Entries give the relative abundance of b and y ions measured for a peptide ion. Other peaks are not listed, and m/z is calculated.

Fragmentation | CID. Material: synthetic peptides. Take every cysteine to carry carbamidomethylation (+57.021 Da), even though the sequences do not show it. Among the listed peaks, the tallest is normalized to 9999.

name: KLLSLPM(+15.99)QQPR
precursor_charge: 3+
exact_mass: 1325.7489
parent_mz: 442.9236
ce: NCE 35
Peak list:
1055.592 [6] = b9
972.493 [8] = y8
927.533 [33] = b8
885.461 [3] = y7
799.475 [103] = b7
772.377 [236] = y6
675.324 [275] = y5
652.439 [28] = b6
599.834 [134] = y10(2+)
576.826 [18] = b10(2+)
555.386 [3940] = b5
543.292 [152] = y9(2+)
528.299 [2142] = b9(2+)
528.289 [2142] = y4
486.750 [357] = y8(2+)
464.270 [207] = b8(2+)
443.234 [5] = y7(2+)
442.302 [1] = b4
400.241 [1306] = b7(2+)
400.230 [1306] = y3
386.692 [9999] = y6(2+)
355.270 [422] = b3
338.166 [75] = y5(2+)
326.723 [370] = b6(2+)
278.197 [5] = b5(2+)
272.172 [962] = y2
264.648 [75] = y4(2+)
242.186 [79] = b2
200.619 [14] = y3(2+)
178.139 [1] = b3(2+)
175.119 [64] = y1
136.589 [11] = y2(2+)

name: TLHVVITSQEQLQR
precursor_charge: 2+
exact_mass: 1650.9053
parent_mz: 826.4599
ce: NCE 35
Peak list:
1550.865 [4] = y13
1477.801 [1209] = b13
1437.781 [105] = y12
1349.742 [1158] = b12
1300.722 [2856] = y11
1236.658 [1274] = b11
1201.654 [8944] = y10
1108.600 [1483] = b10
1102.585 [8783] = y9
989.501 [8920] = y8
979.557 [1123] = b9
888.453 [5327] = y7
851.499 [709] = b8
801.421 [2325] = y6
775.936 [355] = y13(2+)
764.466 [2817] = b7
739.404 [107] = b13(2+)
719.394 [9999] = y12(2+)
675.375 [143] = b12(2+)
673.363 [2553] = y5
663.419 [4504] = b6
650.865 [23] = y11(2+)
601.330 [58] = y10(2+)
550.335 [4772] = b5
544.320 [1716] = y4
495.254 [25] = y8(2+)
490.282 [15] = b9(2+)
451.266 [3867] = b4
426.253 [55] = b8(2+)
416.262 [1291] = y3
352.198 [3444] = b3
303.178 [718] = y2

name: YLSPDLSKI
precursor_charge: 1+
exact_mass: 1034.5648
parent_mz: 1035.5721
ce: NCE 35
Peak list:
904.477 [3713] = b8
872.509 [367] = y8
776.383 [2873] = b7
759.425 [7616] = y7
689.350 [3366] = b6
672.393 [9999] = y6
576.266 [1164] = b5
575.340 [738] = y5
461.239 [569] = b4
460.313 [2187] = y4
364.187 [476] = b3
347.229 [707] = y3

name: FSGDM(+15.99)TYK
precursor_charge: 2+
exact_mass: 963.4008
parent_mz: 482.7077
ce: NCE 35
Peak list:
818.303 [1149] = b7
817.340 [3142] = y7
730.308 [9999] = y6
673.286 [430] = y5
655.239 [101] = b6
558.259 [770] = y4
554.192 [95] = b5
411.224 [265] = y3
409.173 [314] = y7(2+)
407.156 [498] = b4
365.657 [141] = y6(2+)
337.147 [6] = y5(2+)
310.176 [245] = y2
292.129 [50] = b3
235.108 [2551] = b2
147.113 [103] = y1

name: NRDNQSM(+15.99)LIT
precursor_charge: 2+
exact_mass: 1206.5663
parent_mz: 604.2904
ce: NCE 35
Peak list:
1093.531 [1] = y9
1088.515 [56] = b9
975.431 [1344] = b8
937.430 [78] = y8
862.347 [479] = b7
822.403 [16] = y7
715.312 [85] = b6
708.360 [30] = y6
628.280 [259] = b5
580.301 [146] = y5
547.269 [26] = y9(2+)
544.761 [9999] = b9(2+)
500.221 [68] = b4
493.269 [62] = y4
488.219 [3264] = b8(2+)
431.677 [97] = b7(2+)
386.178 [28] = b3
358.160 [12] = b6(2+)
346.234 [111] = y3
271.151 [92] = b2
233.150 [171] = y2

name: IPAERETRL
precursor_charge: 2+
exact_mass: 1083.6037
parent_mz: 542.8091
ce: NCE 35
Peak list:
971.527 [10] = y8
953.516 [9] = b8
874.474 [31] = y7
803.437 [52] = y6
797.415 [54] = b7
696.367 [1786] = b6
674.394 [166] = y5
567.325 [137] = b5
518.293 [233] = y4
486.267 [9999] = y8(2+)
477.262 [823] = b8(2+)
437.741 [168] = y7(2+)
411.224 [102] = b4
402.222 [86] = y6(2+)
389.251 [1878] = y3
337.701 [668] = y5(2+)
288.203 [22] = y2
284.166 [2] = b5(2+)
282.181 [31] = b3
211.144 [57] = b2